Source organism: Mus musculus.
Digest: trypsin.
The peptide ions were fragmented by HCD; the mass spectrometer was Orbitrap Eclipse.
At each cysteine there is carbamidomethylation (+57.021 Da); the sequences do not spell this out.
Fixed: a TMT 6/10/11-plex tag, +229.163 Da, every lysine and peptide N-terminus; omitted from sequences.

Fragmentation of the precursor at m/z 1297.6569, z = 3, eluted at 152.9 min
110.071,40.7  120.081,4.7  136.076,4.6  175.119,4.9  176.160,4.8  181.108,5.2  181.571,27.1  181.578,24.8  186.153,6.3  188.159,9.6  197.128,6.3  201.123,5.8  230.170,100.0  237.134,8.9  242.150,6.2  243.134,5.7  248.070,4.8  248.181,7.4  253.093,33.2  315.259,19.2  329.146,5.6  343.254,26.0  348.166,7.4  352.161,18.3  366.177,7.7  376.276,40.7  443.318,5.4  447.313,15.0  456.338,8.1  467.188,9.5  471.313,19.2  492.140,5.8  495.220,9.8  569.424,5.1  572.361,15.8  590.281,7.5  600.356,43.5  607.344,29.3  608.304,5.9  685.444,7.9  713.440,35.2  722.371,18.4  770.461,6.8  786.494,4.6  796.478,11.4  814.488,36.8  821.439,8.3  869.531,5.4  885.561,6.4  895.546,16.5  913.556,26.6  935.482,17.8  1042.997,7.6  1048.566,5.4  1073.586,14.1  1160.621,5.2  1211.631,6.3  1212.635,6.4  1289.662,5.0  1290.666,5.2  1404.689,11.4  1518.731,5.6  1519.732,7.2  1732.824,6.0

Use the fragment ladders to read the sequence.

Precursor (3+) at m/z 1297.6569: neutral mass 3889.949 Da.

The y ladder begins at 19.018 (water plus a proton) and is read from the C-terminus:
y1 376.276: +357.258 = K(+229.16)
y2 447.313: +71.037 = A
y3 607.344: +160.031 = C(+57.02)
y4 722.371: +115.027 = D
y5 821.439: +99.068 = V
y6 935.482: +114.043 = N
y7 1048.566: +113.084 = L/I
y8 1211.631: +163.065 = Y
MH+ exceeds the last y ion by 2679.33, corresponding to residues left unassigned

b ions: N-terminus first, starting mass one proton (1.007):
b1 343.254: +342.247 = L/I with the terminal +229.16
b2 471.313: +128.059 = Q
b3 600.356: +129.043 = E
b4 713.440: +113.084 = L/I
b5 814.488: +101.048 = T
b6 913.556: +99.068 = V
b7 1073.586: +160.030 = C(+57.02)
b8 1160.621: +87.035 = S
b9 1289.662: +129.041 = E
b10 1404.689: +115.027 = D
b11 1518.731: +114.042 = N
b13 1732.824: +214.093 = possibly D + V (order not shown)

Across the two ladders, b 1732.824 to the complement of y 1211.631: 947.51 = residues left unassigned

Sequence with mass gaps: LQELTVCSEDN<gap 214.093><gap 947.51>YLNVDCAK. Each L may be isoleucine.

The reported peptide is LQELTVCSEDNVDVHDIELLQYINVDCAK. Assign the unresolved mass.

Gap 214.093 -> VD (214.095)
Gap 947.51 -> VHDIELLQ (947.508)
Its calculated mass is 3889.948 Da, and the precursor gives 3889.949.

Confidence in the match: 99%
Interpreted peaks:
376.276  y1
447.313  y2
607.344  y3
722.371  y4
821.439  y5
935.482  y6
1048.566  y7
1211.631  y8
343.254  b1
471.313  b2
600.356  b3
713.440  b4
814.488  b5
913.556  b6
1073.586  b7
1160.621  b8
1289.662  b9
1404.689  b10
1518.731  b11
1732.824  b13
796.478  b5-18
895.546  b6-18
315.259  a1
443.318  a2
572.361  a3
685.444  a4
786.494  a5
885.561  a6
201.123  int(TV)
237.134  int(VH)
242.150  int(LQ)
243.134  int(EL)
248.070  int(CS)
253.093  int(HD)
329.146  int(DNV)
352.161  int(DVH)
366.177  int(HDI)
467.188  int(DVHD)
492.140  int(CSED)
495.220  int(HDIE)
110.071  imm H
136.076  imm Y
230.170  tag ion
1212.635  y8+i
1290.666  b9+i
1519.732  b11+i